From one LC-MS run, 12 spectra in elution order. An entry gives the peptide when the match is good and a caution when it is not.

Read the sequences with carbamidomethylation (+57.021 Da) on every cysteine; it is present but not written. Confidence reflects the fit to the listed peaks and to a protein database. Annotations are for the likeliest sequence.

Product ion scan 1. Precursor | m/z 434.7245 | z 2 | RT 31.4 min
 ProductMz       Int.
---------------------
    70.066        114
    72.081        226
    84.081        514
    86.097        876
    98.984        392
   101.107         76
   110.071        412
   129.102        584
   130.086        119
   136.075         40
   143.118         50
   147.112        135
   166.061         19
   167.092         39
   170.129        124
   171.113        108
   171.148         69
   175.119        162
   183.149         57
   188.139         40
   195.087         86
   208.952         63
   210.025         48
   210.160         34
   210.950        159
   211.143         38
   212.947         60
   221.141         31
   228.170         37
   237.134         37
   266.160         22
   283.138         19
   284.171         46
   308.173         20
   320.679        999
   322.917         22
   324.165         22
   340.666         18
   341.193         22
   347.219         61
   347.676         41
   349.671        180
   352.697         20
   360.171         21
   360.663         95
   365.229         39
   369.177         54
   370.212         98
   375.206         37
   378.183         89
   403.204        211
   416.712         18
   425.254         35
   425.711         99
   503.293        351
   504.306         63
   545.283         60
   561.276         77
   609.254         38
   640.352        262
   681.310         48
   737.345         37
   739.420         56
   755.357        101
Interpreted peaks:
86.097: Imm-L/I
129.102: y1-H2O
84.081: Imm-K-NH3
110.071: Imm-H
349.671: y6²⁺
147.112: y1
130.086: y1-NH3
171.113: b2
755.357: y7
378.183: y7²⁺
101.107: Imm-K
545.283: y5
143.118: a2
681.310: y6-NH3
284.171: y2
324.165: b3
266.160: y2-H2O
341.193: y3
Proposed sequence: LGH[Oxidation]GFGHK (prob. 0.70)

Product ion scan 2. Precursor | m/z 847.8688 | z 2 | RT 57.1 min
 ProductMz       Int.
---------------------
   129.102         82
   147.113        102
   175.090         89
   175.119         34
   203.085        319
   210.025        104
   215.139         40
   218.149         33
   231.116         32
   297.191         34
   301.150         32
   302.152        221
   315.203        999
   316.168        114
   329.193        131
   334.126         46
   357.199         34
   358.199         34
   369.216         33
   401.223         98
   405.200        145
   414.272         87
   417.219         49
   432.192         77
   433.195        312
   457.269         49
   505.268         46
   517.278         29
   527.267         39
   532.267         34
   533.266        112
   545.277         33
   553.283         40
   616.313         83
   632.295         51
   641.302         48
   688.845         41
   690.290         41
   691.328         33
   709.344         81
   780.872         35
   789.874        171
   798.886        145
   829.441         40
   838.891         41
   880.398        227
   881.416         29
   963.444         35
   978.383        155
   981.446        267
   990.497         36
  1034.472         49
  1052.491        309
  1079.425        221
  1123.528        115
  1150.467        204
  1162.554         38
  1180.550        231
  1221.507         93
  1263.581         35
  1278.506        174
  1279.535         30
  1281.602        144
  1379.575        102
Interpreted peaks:
203.085: b2
1052.491: y11-H3PO4
981.446: y10-H3PO4
1180.550: y13-H3PO4
880.398: y9-H3PO4
1079.425: y10
1150.467: y11
1278.506: y13
978.383: y9
798.886: precursor-H3PO4²⁺
1281.602: y14-H3PO4
329.193: y3
1123.528: y12-H3PO4
316.168: b3
1379.575: y14
1221.507: y12
175.090: a2
616.313: b7
709.344: y7-H3PO4
417.219: b4
641.302: y14-H3PO4²⁺
690.290: y14²⁺
215.139: internal LT
553.283: y5
527.267: b6-H2O
175.119: y1
545.277: b6
301.150: internal TGAA
517.278: a6
Proposed sequence: MALTGAATGNSS[Phospho]SHGPR (prob. 0.55); or MALTGAATGNS[Phospho]SSHGPR (prob. 0.35)

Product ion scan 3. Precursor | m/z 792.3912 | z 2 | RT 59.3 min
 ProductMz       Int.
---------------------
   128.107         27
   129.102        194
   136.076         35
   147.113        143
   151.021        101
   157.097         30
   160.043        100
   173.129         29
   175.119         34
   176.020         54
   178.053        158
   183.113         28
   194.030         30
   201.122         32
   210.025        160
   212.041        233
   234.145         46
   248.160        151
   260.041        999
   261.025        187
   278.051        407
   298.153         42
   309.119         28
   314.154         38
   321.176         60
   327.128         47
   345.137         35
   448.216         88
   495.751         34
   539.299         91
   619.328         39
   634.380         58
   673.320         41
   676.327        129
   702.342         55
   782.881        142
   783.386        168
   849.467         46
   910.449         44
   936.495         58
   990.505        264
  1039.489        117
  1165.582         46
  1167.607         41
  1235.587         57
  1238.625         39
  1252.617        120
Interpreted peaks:
129.102: y1-H2O
783.386: precursor-H2O²⁺+i
248.160: y2
147.113: y1
782.881: precursor-H2O²⁺
1039.489: y8
327.128: b3-H2O
910.449: y7
673.320: b6
619.328: y5
1238.625: y10
136.076: Imm-Y
345.137: b3
Proposed sequence: ESQAKEQYEEITK selected as M+1 (prob. 0.90)

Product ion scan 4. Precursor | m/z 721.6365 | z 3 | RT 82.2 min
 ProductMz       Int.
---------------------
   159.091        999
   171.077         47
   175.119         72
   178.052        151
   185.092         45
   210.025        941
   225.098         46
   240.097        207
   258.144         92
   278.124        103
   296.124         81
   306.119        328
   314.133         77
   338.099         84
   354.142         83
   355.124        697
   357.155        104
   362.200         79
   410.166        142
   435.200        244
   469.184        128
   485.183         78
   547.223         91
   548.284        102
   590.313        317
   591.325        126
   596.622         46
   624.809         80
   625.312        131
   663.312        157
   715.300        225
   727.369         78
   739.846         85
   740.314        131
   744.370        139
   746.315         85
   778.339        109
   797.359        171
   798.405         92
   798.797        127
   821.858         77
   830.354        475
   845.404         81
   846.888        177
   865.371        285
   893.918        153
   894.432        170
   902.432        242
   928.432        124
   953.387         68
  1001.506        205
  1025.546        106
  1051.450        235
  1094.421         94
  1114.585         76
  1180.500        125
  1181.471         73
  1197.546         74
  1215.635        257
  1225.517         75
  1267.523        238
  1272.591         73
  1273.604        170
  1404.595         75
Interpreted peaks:
159.091: Imm-W
355.124: b3-NH3
830.354: y14²⁺
865.371: y7
435.200: y3
1267.523: y10
1051.450: y8
715.300: precursor-H2O³⁺
240.097: b2-NH3
663.312: y5
798.797: b14-H2O²⁺
1180.500: y9
778.339: y6
548.284: y4
1094.421: b10-NH3
258.144: y2-NH3
547.223: b10-H2O²⁺
746.315: y12²⁺
354.142: b3-H2O
485.183: b4-H2O
1404.595: y11
953.387: y16²⁺
225.098: internal SH
Proposed sequence: QQDMPASHSEWSDDICQK selected as M+1 (prob. 0.99)

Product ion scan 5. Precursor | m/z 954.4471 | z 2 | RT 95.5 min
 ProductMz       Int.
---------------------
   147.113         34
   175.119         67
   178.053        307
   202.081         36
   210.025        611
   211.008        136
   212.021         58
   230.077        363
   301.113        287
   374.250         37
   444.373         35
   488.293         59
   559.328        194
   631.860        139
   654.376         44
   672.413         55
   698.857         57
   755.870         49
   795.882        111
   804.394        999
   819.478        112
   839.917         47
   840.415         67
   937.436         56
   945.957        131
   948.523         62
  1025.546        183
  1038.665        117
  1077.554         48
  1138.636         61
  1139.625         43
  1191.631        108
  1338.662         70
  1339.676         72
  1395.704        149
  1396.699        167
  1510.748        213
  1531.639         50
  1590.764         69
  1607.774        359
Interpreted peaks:
804.394: y14²⁺
230.077: b2
1607.774: y14
301.113: b3
1510.748: y13
559.328: y5
1396.699: y12+i
1395.704: y12
819.478: y7
795.882: y14-NH3²⁺
1191.631: y10
1339.676: y11+i
1338.662: y11
1590.764: y14-NH3
840.415: y15²⁺+i
175.119: y1
948.523: y8
488.293: y4
672.413: y6
755.870: y13²⁺
1077.554: y9
839.917: y15²⁺
374.250: y3
202.081: a2
Proposed sequence: NDAPN[Deamidated]GFNEEFIANAKR (prob. 0.80); or NDAPNGFN[Deamidated]EEFIANAKR (prob. 0.15)

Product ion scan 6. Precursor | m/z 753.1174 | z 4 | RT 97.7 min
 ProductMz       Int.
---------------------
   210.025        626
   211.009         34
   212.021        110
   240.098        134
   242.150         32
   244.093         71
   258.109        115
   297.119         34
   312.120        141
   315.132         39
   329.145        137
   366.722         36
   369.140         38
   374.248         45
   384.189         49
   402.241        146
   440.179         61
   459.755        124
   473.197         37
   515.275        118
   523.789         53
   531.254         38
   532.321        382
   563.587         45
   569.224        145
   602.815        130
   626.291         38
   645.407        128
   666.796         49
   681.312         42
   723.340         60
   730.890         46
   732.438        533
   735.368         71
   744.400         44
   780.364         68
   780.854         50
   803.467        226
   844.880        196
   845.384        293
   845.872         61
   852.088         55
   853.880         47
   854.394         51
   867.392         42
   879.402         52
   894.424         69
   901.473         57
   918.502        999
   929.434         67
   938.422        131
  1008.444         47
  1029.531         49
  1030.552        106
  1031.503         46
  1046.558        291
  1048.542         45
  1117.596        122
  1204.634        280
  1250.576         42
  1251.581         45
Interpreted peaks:
918.502: y9
732.438: y7
532.321: y5
845.384: b15-H2O²⁺+i
1046.558: y10
1204.634: y12
803.467: y8
844.880: b15-H2O²⁺
402.241: y8²⁺
569.224: b5-NH3
312.120: b3-NH3
329.145: b3
240.098: internal EQ-H2O
938.422: b9-H2O
602.815: y12²⁺
645.407: y6
459.755: y9²⁺
1117.596: y11
515.275: y10-NH3²⁺
258.109: internal EQ
244.093: internal NE
894.424: b16-H2O²⁺
780.364: b14-H2O²⁺
440.179: b4-NH3
723.340: b13-H2O²⁺
901.473: y9-NH3
523.789: y10²⁺
780.854: b14-NH3²⁺
1029.531: y10-NH3
666.796: b12-H2O²⁺
853.880: b15²⁺
374.248: y3
867.392: b8-H2O
681.312: b6-H2O
315.132: internal AQN[Deamidated]
366.722: y7²⁺
242.150: internal QL
Proposed sequence: QAEQELADAHEQLNEVSAQN[Deamidated]ASISAAKR (prob. 0.90)

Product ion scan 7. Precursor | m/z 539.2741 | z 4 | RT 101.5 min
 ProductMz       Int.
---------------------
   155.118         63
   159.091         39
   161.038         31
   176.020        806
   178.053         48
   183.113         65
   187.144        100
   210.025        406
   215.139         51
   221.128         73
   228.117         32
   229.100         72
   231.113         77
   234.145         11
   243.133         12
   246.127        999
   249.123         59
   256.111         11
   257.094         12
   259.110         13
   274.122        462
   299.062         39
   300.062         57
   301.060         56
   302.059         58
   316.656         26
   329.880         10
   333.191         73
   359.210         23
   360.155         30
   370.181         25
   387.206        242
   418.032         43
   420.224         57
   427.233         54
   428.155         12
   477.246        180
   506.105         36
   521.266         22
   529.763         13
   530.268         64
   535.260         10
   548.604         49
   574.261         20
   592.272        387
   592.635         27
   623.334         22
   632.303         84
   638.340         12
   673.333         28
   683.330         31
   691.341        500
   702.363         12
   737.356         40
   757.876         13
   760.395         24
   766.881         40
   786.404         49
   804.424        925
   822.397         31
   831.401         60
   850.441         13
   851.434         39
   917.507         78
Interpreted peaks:
632.303: y5
831.401: y13²⁺
249.123: a2
420.224: y3
766.881: y12²⁺
159.091: Imm-W
822.397: y13-H2O²⁺
360.155: b3-H2O
316.656: y5²⁺
760.395: y6
757.876: y12-H2O²⁺
259.110: b2-H2O
702.363: y11²⁺
234.145: y2
Proposed sequence: EFTLEEEEKEKKPDWSK selected as M+2 (prob. 0.90)

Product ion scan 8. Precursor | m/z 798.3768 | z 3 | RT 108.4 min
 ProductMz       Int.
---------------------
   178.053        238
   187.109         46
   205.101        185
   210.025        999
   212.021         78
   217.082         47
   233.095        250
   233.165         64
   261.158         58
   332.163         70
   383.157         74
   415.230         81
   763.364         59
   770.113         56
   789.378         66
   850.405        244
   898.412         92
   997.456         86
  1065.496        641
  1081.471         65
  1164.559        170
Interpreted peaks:
1065.496: y11
233.095: b2
850.405: y8
205.101: a2
1164.559: y12
898.412: b9-H2O
415.230: y4
332.163: b3
763.364: y7
261.158: y2
Proposed sequence: TMVN[Deamidated]GNNLAQNAVGSASSNFGPNK (prob. 0.55); or TMVNGN[Deamidated]NLAQNAVGSASSNFGPNK (prob. 0.10); or TMVNGNN[Deamidated]LAQNAVGSASSNFGPNK (prob. 0.10); or TMVNGNNLAQN[Deamidated]AVGSASSNFGPNK (prob. 0.05)

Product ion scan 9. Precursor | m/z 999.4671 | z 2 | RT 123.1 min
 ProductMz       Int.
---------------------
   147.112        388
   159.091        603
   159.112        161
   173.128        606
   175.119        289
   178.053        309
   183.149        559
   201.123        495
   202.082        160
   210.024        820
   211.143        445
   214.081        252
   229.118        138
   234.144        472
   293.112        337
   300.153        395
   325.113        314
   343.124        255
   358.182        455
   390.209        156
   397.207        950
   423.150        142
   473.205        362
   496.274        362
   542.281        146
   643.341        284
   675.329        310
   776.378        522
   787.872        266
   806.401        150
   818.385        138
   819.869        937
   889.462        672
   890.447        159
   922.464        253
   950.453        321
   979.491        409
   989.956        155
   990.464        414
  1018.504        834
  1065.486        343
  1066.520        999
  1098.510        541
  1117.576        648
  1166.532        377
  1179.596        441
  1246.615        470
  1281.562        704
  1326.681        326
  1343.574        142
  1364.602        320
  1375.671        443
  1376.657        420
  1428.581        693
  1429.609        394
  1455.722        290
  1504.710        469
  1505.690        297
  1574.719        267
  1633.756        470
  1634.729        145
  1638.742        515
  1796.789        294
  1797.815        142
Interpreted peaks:
1018.504: y8
889.462: y7
1117.576: y9
173.128: a2
776.378: y6
201.123: b2
1246.615: y10
1633.756: y13
1504.710: y12
1375.671: y11
990.464: precursor-NH3²⁺
675.329: y5
1796.789: y14
175.119: y1
989.956: precursor-H2O²⁺
Proposed sequence: TVYEEEEVELTEEEIR selected as M+1 (prob. 0.99)

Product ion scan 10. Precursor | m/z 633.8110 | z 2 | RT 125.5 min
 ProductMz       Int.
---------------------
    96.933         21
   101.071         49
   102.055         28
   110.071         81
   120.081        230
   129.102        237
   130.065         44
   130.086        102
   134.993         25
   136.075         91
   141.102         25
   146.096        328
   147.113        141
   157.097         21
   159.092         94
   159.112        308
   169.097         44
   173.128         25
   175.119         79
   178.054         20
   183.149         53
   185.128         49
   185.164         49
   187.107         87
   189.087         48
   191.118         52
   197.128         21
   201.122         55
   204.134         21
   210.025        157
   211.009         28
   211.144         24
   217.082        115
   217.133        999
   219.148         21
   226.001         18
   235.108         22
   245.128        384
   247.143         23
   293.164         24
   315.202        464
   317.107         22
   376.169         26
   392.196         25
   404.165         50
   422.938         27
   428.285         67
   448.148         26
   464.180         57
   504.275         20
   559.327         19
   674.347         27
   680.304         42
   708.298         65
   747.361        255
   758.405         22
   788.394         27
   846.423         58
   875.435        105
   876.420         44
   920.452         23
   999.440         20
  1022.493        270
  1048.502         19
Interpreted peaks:
217.133: a2
315.202: y3
245.128: b2
1022.493: y9
129.102: y1-H2O
120.081: Imm-F
147.113: y1
875.435: y8
130.086: y1-NH3
428.285: y4
708.298: b6
464.180: internal FSND
201.122: y2-NH3
183.149: internal LP-CO
169.097: internal PA
680.304: a6
788.394: y7
674.347: y6
448.148: internal SNDM
141.102: internal PA-CO
392.196: b3
211.144: internal LP
317.107: internal SND
235.108: internal FS
559.327: y5
Proposed sequence: [Delta:H(2)C(2)]-AFFSNDMLPAK (prob. 0.85)

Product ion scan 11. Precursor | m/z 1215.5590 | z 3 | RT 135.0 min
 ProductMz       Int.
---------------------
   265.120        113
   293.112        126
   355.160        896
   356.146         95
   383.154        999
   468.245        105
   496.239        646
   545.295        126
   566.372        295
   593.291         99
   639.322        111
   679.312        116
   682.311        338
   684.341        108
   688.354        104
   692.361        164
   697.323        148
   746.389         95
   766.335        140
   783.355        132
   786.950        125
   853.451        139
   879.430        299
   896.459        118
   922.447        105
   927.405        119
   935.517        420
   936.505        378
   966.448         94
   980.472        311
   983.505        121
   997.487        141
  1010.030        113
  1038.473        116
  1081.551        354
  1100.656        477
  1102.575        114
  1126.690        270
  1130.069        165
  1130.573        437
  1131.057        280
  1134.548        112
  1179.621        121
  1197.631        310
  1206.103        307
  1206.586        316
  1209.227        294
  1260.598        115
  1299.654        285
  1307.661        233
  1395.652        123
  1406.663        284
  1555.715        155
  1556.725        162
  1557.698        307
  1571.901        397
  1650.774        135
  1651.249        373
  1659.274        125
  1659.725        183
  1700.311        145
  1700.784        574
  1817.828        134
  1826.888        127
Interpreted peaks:
935.517: y8
1081.551: b11
980.472: b10
1209.227: precursor-NH3³⁺
1307.661: b13
1556.725: y13+i
1555.715: y13
1650.774: y29²⁺
1817.828: y15
1395.652: y12
1038.473: y17-H2O²⁺
684.341: b6
Proposed sequence: NLDANRPAAGTPEELEFN[Deamidated]FCGCGWPNHMLVPK selected as M+2 (prob. 0.55); or NLDANRPAAGTPEELEFNFCGCGWPNHMLVPK selected as M+3 (prob. 0.10)

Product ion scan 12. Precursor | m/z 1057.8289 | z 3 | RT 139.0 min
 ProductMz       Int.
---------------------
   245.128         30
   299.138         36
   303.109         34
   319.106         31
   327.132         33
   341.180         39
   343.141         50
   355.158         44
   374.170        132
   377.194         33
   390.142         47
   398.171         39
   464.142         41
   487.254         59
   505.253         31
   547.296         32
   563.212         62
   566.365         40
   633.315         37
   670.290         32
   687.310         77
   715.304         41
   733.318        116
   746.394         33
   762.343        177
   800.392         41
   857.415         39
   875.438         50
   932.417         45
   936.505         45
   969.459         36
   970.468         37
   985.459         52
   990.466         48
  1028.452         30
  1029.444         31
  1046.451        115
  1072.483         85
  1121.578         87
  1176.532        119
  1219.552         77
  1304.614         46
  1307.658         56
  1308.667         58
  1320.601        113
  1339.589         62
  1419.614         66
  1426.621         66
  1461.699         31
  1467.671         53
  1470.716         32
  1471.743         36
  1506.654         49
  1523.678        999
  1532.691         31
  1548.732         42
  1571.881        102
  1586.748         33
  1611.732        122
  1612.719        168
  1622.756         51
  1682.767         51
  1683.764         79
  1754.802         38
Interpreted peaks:
1523.678: y13
762.343: y13²⁺
1176.532: y10
733.318: b7
1046.451: b10
1219.552: y21²⁺
1426.621: y12
1339.589: y11
563.212: b5
1622.756: y14
875.438: y7
1506.654: y13-NH3
990.466: y8
1304.614: y23²⁺
932.417: b9
464.142: b4
715.304: b7-H2O
857.415: y7-H2O
633.315: y5
746.394: y6
377.194: y3
670.290: y11²⁺
505.253: y4
1028.452: b10-H2O
Proposed sequence: TSCDVGIQANP[Oxidation]FELVPSYGEDELQQAMR selected as M+1 (prob. 0.55)

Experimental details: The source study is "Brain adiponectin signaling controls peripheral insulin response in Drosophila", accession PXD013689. Taxon: Drosophila melanogaster. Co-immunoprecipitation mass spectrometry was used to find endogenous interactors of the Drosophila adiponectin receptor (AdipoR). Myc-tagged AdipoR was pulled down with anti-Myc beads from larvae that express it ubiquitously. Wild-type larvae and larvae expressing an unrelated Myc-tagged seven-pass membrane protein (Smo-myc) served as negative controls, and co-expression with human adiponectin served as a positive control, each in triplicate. Recorded for this sample: material: whole larvae lysate; extract: anti-Myc immunoprecipitation. Proteolytic enzyme: trypsin. The instrument was Q Exactive.